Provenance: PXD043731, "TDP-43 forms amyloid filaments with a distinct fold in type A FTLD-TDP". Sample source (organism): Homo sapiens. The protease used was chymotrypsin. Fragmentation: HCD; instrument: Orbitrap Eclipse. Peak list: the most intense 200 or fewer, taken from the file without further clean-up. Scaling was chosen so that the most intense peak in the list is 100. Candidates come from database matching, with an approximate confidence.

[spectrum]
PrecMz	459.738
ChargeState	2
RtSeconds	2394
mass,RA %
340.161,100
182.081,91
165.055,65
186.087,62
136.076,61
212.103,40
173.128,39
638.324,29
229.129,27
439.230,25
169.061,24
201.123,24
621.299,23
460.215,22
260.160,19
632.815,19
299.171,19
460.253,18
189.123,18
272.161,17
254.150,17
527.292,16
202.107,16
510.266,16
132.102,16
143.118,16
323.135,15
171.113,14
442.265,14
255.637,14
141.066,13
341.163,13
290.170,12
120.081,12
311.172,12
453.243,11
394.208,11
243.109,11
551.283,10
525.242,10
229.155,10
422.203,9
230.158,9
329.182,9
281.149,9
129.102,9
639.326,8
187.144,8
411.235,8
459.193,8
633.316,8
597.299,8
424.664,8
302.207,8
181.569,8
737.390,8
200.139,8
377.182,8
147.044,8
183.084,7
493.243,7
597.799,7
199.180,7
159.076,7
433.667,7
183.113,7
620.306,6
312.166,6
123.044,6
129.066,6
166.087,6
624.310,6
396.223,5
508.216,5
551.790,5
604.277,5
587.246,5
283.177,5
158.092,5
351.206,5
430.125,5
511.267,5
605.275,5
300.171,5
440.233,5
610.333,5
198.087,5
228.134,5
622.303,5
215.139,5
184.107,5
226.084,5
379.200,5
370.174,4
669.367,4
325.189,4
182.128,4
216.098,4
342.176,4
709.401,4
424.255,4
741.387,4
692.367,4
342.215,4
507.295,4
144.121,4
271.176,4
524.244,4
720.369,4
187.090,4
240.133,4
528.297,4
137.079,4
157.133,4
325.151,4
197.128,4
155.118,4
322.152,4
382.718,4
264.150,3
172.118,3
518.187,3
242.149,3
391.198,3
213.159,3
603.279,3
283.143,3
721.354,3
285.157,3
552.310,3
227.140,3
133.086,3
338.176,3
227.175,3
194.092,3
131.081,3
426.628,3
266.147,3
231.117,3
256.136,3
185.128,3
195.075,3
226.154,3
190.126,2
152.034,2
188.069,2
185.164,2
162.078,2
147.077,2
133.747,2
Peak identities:
- Imm-Y, 136.076
- Imm-Y iso1, 137.079
- a2, 158.092
- b2-NH3, 169.061
- y1, 182.081
- y1 iso1, 183.084
- b2, 186.087
- b2 iso1, 187.090
- a3, 271.176
- y2, 281.149
- b3, 299.171
- int(NLP), 325.189
- int(PNQ), 340.161
- int(PNQ) iso1, 341.163
- int(NQV), 342.176
- b4-NH3, 379.200
- y3-H2O, 391.198
- b4, 396.223
- int(NLPN), 439.230
- int(NLPN) iso1, 440.233
- int(LPNQ), 453.243
- b5-NH3, 493.243
- b5, 510.266
- b5 iso1, 511.267
- y5-NH3, 603.279
- a6, 610.333
- y5, 620.306
- b6-NH3, 621.299
- b6-NH3 iso1, 622.303
- b6, 638.324
- b6 iso1, 639.326
- a7, 709.401
- b7-NH3, 720.369
- b7, 737.390
Plausible peptides:
1. ANLPNQVY, 99%
Modified residues: none; Elemental formula: C41H63N11O13; Calculated monoisotopic mass: 917.4607 Da; Backbone bonds with an ion: 6 of 7; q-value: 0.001; Measured neutral mass: 917.461 Da; Order taken from the database: A1-N2